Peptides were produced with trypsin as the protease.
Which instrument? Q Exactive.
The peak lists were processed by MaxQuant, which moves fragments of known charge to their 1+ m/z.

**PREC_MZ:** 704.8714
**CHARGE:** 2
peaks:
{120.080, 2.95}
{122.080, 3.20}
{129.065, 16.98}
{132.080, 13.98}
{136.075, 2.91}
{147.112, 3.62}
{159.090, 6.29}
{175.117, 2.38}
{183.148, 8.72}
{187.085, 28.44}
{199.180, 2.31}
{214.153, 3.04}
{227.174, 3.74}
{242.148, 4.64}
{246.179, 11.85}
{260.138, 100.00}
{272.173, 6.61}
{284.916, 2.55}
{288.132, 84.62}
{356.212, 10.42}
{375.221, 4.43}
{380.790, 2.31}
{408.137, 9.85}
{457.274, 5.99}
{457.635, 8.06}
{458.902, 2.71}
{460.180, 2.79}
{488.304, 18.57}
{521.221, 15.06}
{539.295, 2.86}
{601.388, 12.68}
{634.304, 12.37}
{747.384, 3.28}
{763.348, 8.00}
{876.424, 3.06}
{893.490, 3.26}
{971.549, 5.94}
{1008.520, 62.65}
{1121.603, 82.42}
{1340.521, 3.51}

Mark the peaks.
a2 = 260.138; b2 = 288.132; y9 = 1121.603; y8 = 1008.520; y4 = 488.304; int. IDEY = 521.221; y5 = 601.388; y2 = 246.179; int. DEY = 408.137; immonium W = 159.090; y3 = 375.221; int. LL = 227.174; y1 = 147.112; y7 = 893.490; immonium Y = 136.075; int. LL-CO = 199.180

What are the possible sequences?
TWIDEYLLEVK
Reliability: 0.99

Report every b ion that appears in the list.
b2.

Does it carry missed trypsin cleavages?
No missed cleavages.

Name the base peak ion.
mz=260.138; ion=a2; description=the first 2 residues (TW), charge 1+, minus CO